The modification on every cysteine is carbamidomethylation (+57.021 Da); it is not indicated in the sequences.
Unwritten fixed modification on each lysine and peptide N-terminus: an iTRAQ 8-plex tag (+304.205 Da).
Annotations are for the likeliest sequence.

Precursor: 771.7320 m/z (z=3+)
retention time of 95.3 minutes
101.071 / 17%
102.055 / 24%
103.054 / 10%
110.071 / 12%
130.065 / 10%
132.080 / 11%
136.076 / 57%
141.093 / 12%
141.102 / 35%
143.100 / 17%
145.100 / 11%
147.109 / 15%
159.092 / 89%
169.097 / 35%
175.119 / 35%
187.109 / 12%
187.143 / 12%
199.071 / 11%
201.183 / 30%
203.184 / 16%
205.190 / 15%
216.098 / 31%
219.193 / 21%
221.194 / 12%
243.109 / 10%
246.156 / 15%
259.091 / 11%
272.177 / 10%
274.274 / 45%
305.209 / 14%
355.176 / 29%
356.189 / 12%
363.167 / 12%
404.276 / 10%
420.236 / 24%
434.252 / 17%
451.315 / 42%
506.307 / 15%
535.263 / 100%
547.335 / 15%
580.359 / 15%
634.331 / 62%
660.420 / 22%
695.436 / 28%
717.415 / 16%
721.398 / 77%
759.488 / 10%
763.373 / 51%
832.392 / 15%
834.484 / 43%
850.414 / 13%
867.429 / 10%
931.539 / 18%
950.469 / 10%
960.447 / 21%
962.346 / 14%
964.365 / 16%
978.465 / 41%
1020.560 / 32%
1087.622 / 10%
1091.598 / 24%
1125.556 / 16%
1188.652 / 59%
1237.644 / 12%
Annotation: 175.119 y1, 246.156 y2, 506.307 y4, 721.398 y6, 834.484 y7, 1020.560 y8, 1091.598 y9, 1188.652 y10, 420.236 b1, 535.263 b2, 634.331 b3, 763.373 b4, 850.414 b5, 978.465 b6, 832.392 b5-H2O, 960.447 b6-H2O, 950.469 a6, 141.102 int(PA-CO), 169.097 int(PA), 216.098 int(SQ), 355.176 int(PAW), 363.167 int(SQF), 101.071 imm. Q, 102.055 imm. E, 159.092 imm. W
Interpretation: DDVESQFPAWISQFLAR (0.99)
Calculated monoisotopic mass: 2312.1744 Da
Mass error: -0.1 ppm
From protein: SUN domain-containing protein 2 (SUN2, Q9UH99)
Organism: Homo sapiens
Stretches of unproven order: S12-Q13, F14-L15

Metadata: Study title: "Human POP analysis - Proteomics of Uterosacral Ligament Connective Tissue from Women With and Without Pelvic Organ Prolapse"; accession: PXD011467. The material is from Homo sapiens. The study looks for proteins that differ in uterosacral ligament connective tissue between women with pelvic organ prolapse and control women. Tissue from four prolapse patients and four controls was labelled with iTRAQ, and the labelled samples were pooled and analysed together; candidates were checked by western blot. Sample details: material: uterosacral ligament connective tissue. The protease used was trypsin. MS instrument: Q Exactive.